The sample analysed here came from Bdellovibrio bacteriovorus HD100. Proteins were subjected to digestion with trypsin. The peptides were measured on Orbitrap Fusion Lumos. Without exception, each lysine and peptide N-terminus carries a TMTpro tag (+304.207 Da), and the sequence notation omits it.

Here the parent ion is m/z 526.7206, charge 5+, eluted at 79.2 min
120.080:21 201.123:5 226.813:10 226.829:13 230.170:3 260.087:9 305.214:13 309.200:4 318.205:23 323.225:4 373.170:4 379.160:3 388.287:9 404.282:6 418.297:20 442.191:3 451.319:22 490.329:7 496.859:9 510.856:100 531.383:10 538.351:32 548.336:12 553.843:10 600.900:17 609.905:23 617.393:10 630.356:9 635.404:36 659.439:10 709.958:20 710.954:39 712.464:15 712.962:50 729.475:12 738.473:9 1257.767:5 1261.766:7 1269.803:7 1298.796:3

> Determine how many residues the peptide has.
The peptide has 17 residues.

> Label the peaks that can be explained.
  451.319 y1 +K
  538.351 y2 +S
  635.404 y3 +P
  318.205 y3++
  418.297 b1 +L
  531.383 b2 +I
  510.856 b4++ +GK
  609.905 b6++ +PT
  659.439 b7++ +V
  738.473 b9++ +AS
  617.393 y3-H2O
  309.200 y3-H2O++
  600.900 b6-H2O++
  729.475 b9-H2O++
  201.123 int TV
  260.087 int SGD
  373.170 int LSGD
  490.329 int GK
  120.080 imm(F)
  305.214 intact tag

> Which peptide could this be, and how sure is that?
LIGKPTVASLSGDFPSK (99%)

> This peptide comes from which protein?
TIGR03545 family protein (Bd2946, Q6MJ40), residues 410 to 426.

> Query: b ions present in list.
b1, b2, b4, b6, b7 and b9.